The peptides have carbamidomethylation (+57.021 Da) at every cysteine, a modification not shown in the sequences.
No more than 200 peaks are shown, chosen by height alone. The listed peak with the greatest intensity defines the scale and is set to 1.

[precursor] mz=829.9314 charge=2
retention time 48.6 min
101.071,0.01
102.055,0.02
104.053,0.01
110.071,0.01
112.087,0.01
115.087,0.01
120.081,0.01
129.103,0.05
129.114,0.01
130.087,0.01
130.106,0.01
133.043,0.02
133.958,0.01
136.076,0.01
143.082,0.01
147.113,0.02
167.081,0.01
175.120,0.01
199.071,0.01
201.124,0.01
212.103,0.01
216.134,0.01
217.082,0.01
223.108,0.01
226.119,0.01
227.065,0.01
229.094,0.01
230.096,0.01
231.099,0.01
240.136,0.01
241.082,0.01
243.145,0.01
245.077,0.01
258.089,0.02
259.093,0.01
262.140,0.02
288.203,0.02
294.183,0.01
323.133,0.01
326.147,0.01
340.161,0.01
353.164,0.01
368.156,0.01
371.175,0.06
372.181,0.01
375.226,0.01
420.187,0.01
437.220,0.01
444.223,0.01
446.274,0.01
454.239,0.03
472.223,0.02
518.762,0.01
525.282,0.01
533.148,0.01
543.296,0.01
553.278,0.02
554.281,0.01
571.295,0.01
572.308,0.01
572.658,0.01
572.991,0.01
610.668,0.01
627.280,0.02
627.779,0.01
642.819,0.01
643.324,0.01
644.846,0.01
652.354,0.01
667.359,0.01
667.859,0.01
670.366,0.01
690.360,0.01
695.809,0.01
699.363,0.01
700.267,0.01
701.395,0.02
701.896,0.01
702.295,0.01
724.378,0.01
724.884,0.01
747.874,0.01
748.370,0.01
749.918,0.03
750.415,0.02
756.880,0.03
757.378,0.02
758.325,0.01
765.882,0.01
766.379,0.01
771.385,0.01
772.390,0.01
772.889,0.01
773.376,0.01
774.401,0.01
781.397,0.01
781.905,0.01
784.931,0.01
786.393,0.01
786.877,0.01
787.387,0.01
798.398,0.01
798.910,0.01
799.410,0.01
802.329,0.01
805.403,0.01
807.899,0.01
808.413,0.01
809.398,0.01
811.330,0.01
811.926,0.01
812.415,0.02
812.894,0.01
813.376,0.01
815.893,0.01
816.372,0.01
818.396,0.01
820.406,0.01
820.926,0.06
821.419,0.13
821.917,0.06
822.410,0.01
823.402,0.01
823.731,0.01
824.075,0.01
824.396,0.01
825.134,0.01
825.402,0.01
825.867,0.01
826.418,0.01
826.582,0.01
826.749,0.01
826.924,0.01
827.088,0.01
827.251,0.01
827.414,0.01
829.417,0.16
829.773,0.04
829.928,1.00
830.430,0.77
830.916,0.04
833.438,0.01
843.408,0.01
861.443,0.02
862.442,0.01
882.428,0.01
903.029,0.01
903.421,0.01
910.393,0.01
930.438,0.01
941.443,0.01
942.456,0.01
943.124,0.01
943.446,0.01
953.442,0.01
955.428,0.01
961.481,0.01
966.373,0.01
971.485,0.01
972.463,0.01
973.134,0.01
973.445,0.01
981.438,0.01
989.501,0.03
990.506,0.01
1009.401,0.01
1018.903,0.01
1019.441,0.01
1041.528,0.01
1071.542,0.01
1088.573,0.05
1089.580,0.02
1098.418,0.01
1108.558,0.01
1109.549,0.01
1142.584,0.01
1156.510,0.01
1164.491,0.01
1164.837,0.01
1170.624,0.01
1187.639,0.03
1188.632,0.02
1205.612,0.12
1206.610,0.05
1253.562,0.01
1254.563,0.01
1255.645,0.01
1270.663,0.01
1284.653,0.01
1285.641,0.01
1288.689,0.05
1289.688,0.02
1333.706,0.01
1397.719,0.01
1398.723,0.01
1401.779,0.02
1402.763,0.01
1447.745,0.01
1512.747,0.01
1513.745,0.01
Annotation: 101.071 immonium Q, 102.055 immonium E, 112.087 immonium R-NH3, 129.103 y1-H2O, 129.114 immonium R, 130.087 y1-NH3, 130.106 y1-H2O iso1, 133.043 a1, 147.113 y1, 201.124 internal TV, 230.096 a2, 231.099 a2 iso1, 258.089 b2, 259.093 b2 iso1, 262.140 y2, 353.164 b3-H2O, 371.175 b3, 372.181 b3 iso1, 375.226 y3, 472.223 b4, 543.296 a5, 553.278 b5-H2O, 554.281 b5-H2O iso1, 571.295 b5, 642.819 b11^2, 643.324 b11^2 iso1, 644.846 y11^2, 652.354 b6-H2O, 670.366 b6, 690.360 b12-H2O^2, 699.363 b12^2, 701.395 y12^2, 701.896 y12^2 iso1, 747.874 b13-H2O^2, 748.370 b13-H2O^2 iso1, 749.918 y13^2, 750.415 y13^2 iso1, 756.880 b13^2, 757.378 b13^2 iso1, 774.401 y6, 781.397 b7-NH3, 820.926 precursor-H2O^2, 821.419 precursor-NH3^2, 821.917 precursor-NH3^2 iso1, 829.928 precursor^2, 830.430 precursor^2 iso1, 861.443 y7, 862.442 y7 iso1, 971.485 y8-H2O, 972.463 y8-NH3, 989.501 y8, 990.506 y8 iso1, 1071.542 y9-NH3, 1088.573 y9, 1089.580 y9 iso1, 1170.624 y10-NH3, 1187.639 y10, 1188.632 y10 iso1, 1270.663 y11-H2O, 1284.653 b11, 1288.689 y11, 1289.688 y11 iso1, 1397.719 b12, 1398.723 b12 iso1, 1401.779 y12, 1512.747 b13, 1513.745 b13 iso1
Call: CPLTVVQSRNELDK
Reliability: firm, 99%
Calculated monoisotopic mass: 1657.8458 Da
Matched intensity: 71%
Backbone bonds with an ion: 11 of 13
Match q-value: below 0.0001
Precursor neutral mass: 1657.848 Da
Residues whose order the peaks leave open: R9-E11

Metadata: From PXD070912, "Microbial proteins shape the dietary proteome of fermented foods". The sample: material: tempeh; extract: SDS lysate, S-Trap tryptic peptides. Proteins were subjected to digestion with trypsin. Instrument: Orbitrap Exploris 480 (fragmentation by HCD).